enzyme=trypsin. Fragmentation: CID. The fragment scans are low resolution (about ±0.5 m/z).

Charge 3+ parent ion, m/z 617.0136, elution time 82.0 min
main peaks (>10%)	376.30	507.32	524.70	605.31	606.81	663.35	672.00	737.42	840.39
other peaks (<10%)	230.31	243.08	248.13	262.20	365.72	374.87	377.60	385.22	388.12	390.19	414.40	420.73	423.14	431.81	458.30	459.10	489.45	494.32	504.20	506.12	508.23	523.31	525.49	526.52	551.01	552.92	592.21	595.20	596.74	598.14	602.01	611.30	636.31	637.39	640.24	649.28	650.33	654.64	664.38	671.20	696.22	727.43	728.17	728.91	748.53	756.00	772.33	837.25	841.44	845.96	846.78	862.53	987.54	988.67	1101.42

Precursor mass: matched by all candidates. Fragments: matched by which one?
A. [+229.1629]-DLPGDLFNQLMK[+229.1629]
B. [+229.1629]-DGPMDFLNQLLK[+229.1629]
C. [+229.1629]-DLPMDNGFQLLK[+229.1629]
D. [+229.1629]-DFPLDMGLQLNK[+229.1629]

A, i.e. [+229.1629]-DLPGDLFNQLMK[+229.1629]. Compare the matched b and y ions: 12 for A, 6 for B, 7 for C and 2 for D.

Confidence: 0.99
Ions assigned: y4++ (374.87), y1 (376.30), b6++ (420.73), y5++ (431.81), b2 (458.30), b2 iso1 (459.10), b7++ (494.32), y2 (507.32), y2 iso1 (508.23), b9-H2O++ or b9-NH3++ (606.81), b10-H2O++ or b10-NH3++ (663.35), b10++ (672.00), b5 (727.43), b11++ (737.42), y4 (748.53), b6 (840.39), b6 iso1 (841.44), b7 (987.54), b7 iso1 (988.67)